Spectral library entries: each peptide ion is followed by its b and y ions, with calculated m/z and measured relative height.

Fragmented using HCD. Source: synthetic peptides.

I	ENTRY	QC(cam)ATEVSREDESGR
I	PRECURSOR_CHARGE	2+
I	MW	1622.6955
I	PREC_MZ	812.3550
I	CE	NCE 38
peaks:
mz: 175.119; rel: 43; id: y1
mz: 232.140; rel: 13; id: y2
mz: 289.096; rel: 25; id: b2
mz: 319.172; rel: 65; id: y3
mz: 360.134; rel: 15; id: b3
mz: 448.215; rel: 100; id: y4
mz: 517.747; rel: 28; id: y9^2+
mz: 563.242; rel: 18; id: y5
mz: 632.792; rel: 9; id: y11^2+
mz: 668.310; rel: 16; id: y12^2+
mz: 692.285; rel: 16; id: y6
mz: 748.326; rel: 13; id: y13^2+
mz: 932.425; rel: 9; id: b8
mz: 1034.486; rel: 20; id: y9
mz: 1176.495; rel: 49; id: b10
mz: 1305.538; rel: 12; id: b11
//

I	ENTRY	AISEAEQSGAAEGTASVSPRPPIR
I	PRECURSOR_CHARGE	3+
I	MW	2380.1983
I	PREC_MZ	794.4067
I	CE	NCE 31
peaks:
mz: 175.119; rel: 11; id: y1
mz: 185.128; rel: 23; id: b2
mz: 272.160; rel: 12; id: b3
mz: 368.235; rel: 2; id: y6^2+
mz: 401.203; rel: 8; id: b4
mz: 411.751; rel: 3; id: y7^2+
mz: 461.285; rel: 1; id: y8^2+
mz: 472.240; rel: 7; id: b5
mz: 482.309; rel: 10; id: y4
mz: 504.801; rel: 4; id: y9^2+
mz: 540.320; rel: 4; id: y10^2+
mz: 590.844; rel: 3; id: y11^2+
mz: 601.283; rel: 6; id: b6
mz: 619.354; rel: 27; id: y12^2+
mz: 683.875; rel: 20; id: y13^2+
mz: 719.394; rel: 38; id: y14^2+
mz: 729.341; rel: 3; id: b7
mz: 754.913; rel: 18; id: y15^2+
mz: 783.423; rel: 76; id: y16^2+
mz: 816.373; rel: 2; id: b8
mz: 826.939; rel: 100; id: y17^2+
mz: 890.969; rel: 60; id: y18^2+
mz: 955.490; rel: 47; id: y19^2+
mz: 991.008; rel: 37; id: y20^2+
mz: 1055.530; rel: 9; id: y21^2+
mz: 1099.046; rel: 42; id: y22^2+
//

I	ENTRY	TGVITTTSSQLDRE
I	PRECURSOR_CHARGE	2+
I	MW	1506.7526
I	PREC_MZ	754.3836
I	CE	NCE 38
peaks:
mz: 148.060; rel: 1; id: y1
mz: 159.076; rel: 47; id: b2
mz: 258.145; rel: 100; id: b3
mz: 304.162; rel: 56; id: y2
mz: 371.229; rel: 6; id: b4
mz: 419.188; rel: 8; id: y3
mz: 472.277; rel: 2; id: b5
mz: 532.273; rel: 8; id: y4
mz: 573.324; rel: 1; id: b6
mz: 660.331; rel: 5; id: y5
mz: 675.349; rel: 1; id: y12^2+
mz: 747.363; rel: 12; id: y6
mz: 761.404; rel: 1; id: b8
mz: 834.395; rel: 22; id: y7
mz: 935.443; rel: 25; id: y8
mz: 1036.491; rel: 33; id: y9
mz: 1137.538; rel: 56; id: y10
mz: 1250.622; rel: 20; id: y11
mz: 1349.691; rel: 1; id: y12
mz: 1406.712; rel: 1; id: y13
//

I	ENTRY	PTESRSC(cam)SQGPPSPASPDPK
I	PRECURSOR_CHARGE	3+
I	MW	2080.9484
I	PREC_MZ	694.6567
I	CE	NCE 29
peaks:
mz: 147.113; rel: 4; id: y1
mz: 199.108; rel: 12; id: b2
mz: 244.166; rel: 100; id: y2
mz: 453.193; rel: 3; id: b8^2+
mz: 456.245; rel: 6; id: y4
mz: 496.756; rel: 31; id: y10^2+
mz: 517.222; rel: 10; id: b9^2+
mz: 525.267; rel: 6; id: y11^2+
mz: 543.277; rel: 3; id: y5
mz: 545.733; rel: 28; id: b10^2+
mz: 594.259; rel: 18; id: b11^2+
mz: 642.786; rel: 4; id: b12^2+
mz: 686.302; rel: 21; id: b13^2+
mz: 711.367; rel: 26; id: y7
mz: 770.346; rel: 5; id: b15^2+
mz: 798.399; rel: 9; id: y8
mz: 813.862; rel: 10; id: b16^2+
mz: 877.910; rel: 6; id: y17^2+
mz: 895.452; rel: 49; id: y9
mz: 905.378; rel: 6; id: b8
mz: 919.902; rel: 43; id: b18^2+
mz: 942.431; rel: 19; id: y18^2+
mz: 992.505; rel: 15; id: y10
mz: 992.955; rel: 12; id: y19^2+
mz: 1033.437; rel: 18; id: b9
mz: 1049.526; rel: 13; id: y11
mz: 1090.458; rel: 38; id: b10
mz: 1371.596; rel: 7; id: b13
//

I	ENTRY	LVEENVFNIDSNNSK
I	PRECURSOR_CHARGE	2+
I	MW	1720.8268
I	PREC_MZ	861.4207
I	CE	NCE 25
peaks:
mz: 147.113; rel: 2; id: y1
mz: 213.160; rel: 23; id: b2
mz: 234.145; rel: 5; id: y2
mz: 342.202; rel: 12; id: b3
mz: 348.188; rel: 4; id: y3
mz: 462.231; rel: 5; id: y4
mz: 471.245; rel: 12; id: b4
mz: 549.263; rel: 16; id: y5
mz: 569.280; rel: 1; id: y10^2+
mz: 585.288; rel: 15; id: b5
mz: 626.302; rel: 1; id: y11^2+
mz: 664.290; rel: 40; id: y6
mz: 684.356; rel: 24; id: b6
mz: 690.823; rel: 2; id: y12^2+
mz: 755.344; rel: 11; id: y13^2+
mz: 777.374; rel: 17; id: y7
mz: 804.879; rel: 3; id: y14^2+
mz: 831.425; rel: 6; id: b7
mz: 891.417; rel: 40; id: y8
mz: 945.468; rel: 4; id: b8
mz: 1038.485; rel: 100; id: y9
mz: 1058.552; rel: 9; id: b9
mz: 1137.553; rel: 20; id: y10
mz: 1173.579; rel: 2; id: b10
mz: 1251.596; rel: 22; id: y11
mz: 1260.611; rel: 1; id: b11
mz: 1374.654; rel: 1; id: b12
mz: 1380.639; rel: 16; id: y12
mz: 1488.697; rel: 1; id: b13
mz: 1509.682; rel: 19; id: y13
mz: 1575.729; rel: 1; id: b14
mz: 1608.750; rel: 1; id: y14
//

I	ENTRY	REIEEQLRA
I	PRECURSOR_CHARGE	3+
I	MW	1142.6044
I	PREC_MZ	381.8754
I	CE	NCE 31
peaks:
mz: 246.156; rel: 36; id: y2
mz: 286.151; rel: 100; id: b2
mz: 359.240; rel: 79; id: y3
mz: 399.235; rel: 100; id: b3
mz: 487.299; rel: 68; id: y4
mz: 528.278; rel: 88; id: b4
mz: 616.341; rel: 27; id: y5
mz: 657.320; rel: 22; id: b5
//

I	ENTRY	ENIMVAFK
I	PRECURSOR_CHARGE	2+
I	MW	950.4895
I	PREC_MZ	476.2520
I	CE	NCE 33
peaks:
mz: 147.113; rel: 54; id: y1
mz: 244.093; rel: 42; id: b2
mz: 294.181; rel: 77; id: y2
mz: 298.167; rel: 1; id: y5^2+
mz: 354.709; rel: 1; id: y6^2+
mz: 357.177; rel: 5; id: b3
mz: 365.218; rel: 100; id: y3
mz: 464.287; rel: 95; id: y4
mz: 488.217; rel: 2; id: b4
mz: 587.286; rel: 1; id: b5
mz: 595.327; rel: 96; id: y5
mz: 708.411; rel: 31; id: y6
mz: 822.454; rel: 6; id: y7
//

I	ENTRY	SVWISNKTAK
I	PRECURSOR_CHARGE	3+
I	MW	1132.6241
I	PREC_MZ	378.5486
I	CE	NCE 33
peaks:
mz: 147.113; rel: 37; id: y1
mz: 187.108; rel: 28; id: b2
mz: 218.150; rel: 12; id: y2
mz: 281.171; rel: 1; id: y5^2+
mz: 319.198; rel: 29; id: y3
mz: 324.687; rel: 8; id: y6^2+
mz: 381.229; rel: 6; id: y7^2+
mz: 447.293; rel: 11; id: y4
mz: 474.269; rel: 5; id: y8^2+
mz: 561.336; rel: 10; id: y5
mz: 648.367; rel: 100; id: y6
mz: 761.452; rel: 34; id: y7
//

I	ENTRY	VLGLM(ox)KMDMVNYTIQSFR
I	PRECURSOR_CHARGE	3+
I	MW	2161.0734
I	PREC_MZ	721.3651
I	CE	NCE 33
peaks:
mz: 175.119; rel: 56; id: y1
mz: 213.160; rel: 39; id: b2
mz: 270.181; rel: 18; id: b3
mz: 322.187; rel: 12; id: y2
mz: 409.219; rel: 29; id: y3
mz: 537.278; rel: 80; id: y4
mz: 650.362; rel: 73; id: y5
mz: 751.410; rel: 100; id: y6
mz: 904.463; rel: 27; id: b8
mz: 914.473; rel: 60; id: y7
mz: 975.468; rel: 15; id: y16^2+
mz: 1028.516; rel: 79; id: y8
mz: 1035.504; rel: 32; id: b9
mz: 1127.584; rel: 12; id: y9
mz: 1258.625; rel: 13; id: y10
mz: 1373.652; rel: 12; id: y11
//